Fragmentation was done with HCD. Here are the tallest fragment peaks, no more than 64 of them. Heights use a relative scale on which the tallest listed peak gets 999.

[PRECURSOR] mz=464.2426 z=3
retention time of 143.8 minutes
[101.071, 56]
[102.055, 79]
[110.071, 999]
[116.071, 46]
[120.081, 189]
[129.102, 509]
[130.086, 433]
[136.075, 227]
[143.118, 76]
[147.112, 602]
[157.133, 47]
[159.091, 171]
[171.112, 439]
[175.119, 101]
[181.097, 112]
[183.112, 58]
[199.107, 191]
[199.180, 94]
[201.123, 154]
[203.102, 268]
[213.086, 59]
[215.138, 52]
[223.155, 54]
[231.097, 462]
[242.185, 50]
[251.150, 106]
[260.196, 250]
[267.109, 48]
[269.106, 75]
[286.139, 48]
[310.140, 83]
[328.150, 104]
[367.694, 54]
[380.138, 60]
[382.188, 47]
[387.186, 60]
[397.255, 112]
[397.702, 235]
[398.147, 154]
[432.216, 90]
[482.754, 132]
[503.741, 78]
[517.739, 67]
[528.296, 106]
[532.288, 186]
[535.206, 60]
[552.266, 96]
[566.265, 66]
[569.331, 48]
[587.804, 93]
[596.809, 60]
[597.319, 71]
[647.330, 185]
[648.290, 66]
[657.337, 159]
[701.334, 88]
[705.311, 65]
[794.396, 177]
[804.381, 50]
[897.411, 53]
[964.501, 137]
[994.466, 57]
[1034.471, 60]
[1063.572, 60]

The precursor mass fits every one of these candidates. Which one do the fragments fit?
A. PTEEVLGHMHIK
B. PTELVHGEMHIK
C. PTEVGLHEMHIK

C, which is PTEVGLHEMHIK.

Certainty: 0.99
Ion assignments:
102.06 E immonium
110.07 H immonium
129.10 y1-H2O
130.09 y1-NH3
147.11 y1
171.11 a2
181.10 b2-H2O
199.11 b2
203.10 internal TE-CO
213.09 internal TE-H2O
223.16 internal LH-CO
231.10 internal TE
242.19 y2-H2O
251.15 internal LH
260.20 y2
267.11 internal HE
269.11 internal MH
286.14 internal EVG
310.14 b3-H2O
328.15 b3
367.69 b7++
380.14 internal HEM-H2O
382.19 internal MHI
387.19 internal TEVG
397.26 y3
397.70 y6++
398.15 internal HEM
432.22 b8++
482.75 y8++
528.30 y4
532.29 y9++
535.21 internal HEMH
566.27 b10++
569.33 a6
587.80 y10-H2O++
596.81 y10++
597.32 b6
647.33 y11++
657.34 y5
794.40 y6
964.50 y8
994.47 b9
1063.57 y9